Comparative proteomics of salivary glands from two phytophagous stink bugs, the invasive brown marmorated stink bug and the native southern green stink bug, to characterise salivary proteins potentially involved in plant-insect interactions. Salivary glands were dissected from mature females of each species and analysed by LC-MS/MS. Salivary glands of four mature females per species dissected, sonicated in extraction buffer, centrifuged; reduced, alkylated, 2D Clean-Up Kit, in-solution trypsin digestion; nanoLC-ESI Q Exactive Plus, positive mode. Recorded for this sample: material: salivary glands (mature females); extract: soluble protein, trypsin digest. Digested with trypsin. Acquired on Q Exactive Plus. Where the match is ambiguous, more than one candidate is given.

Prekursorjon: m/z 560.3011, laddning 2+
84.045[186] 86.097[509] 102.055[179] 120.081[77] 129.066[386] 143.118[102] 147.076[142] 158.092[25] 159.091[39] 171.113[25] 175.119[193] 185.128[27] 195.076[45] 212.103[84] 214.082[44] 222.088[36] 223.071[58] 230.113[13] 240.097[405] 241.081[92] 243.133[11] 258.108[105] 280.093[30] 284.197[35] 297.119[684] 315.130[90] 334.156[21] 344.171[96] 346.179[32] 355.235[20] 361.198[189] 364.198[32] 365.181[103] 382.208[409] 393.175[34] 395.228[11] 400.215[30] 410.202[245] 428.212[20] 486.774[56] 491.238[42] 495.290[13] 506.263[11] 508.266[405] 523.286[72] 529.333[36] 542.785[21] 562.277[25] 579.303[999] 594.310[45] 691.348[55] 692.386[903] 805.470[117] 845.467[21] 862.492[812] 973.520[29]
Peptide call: EQGLLAFWR - very high
Formula: C53H78N14O13; Calculated mass: 1118.5873 Da; Precursor error: +0.3 ppm; Explained intensity: 80%; Stretches of unproven order: E1-Q2
Fragment assignments: 579.303: y4, 692.386: y5, 862.492: y7, 297.119: b3-H2O, 86.097: imm L/I, 240.097: b2-H2O, 508.266: y3, 410.202: b4-H2O, 175.119: y1, 361.198: y2, 84.045: imm E-H2O, 102.055: a1, 805.470: y6, 258.108: b2, 143.118: internal GL-CO, 344.171: y2-NH3, 241.081: b2-NH3, 315.130: b3, 120.081: imm F, 523.286: b5-H2O, 491.238: y3-NH3, 159.091: imm W, 284.197: internal GLL, 400.215: a4, 973.520: y8-NH3, 185.128: internal LA, 171.113: internal GL, 562.277: y4-NH3, 158.092: y1-NH3, 845.467: y7-NH3, 334.156: internal FW, 428.212: b4, 355.235: internal GLLA, 230.113: a2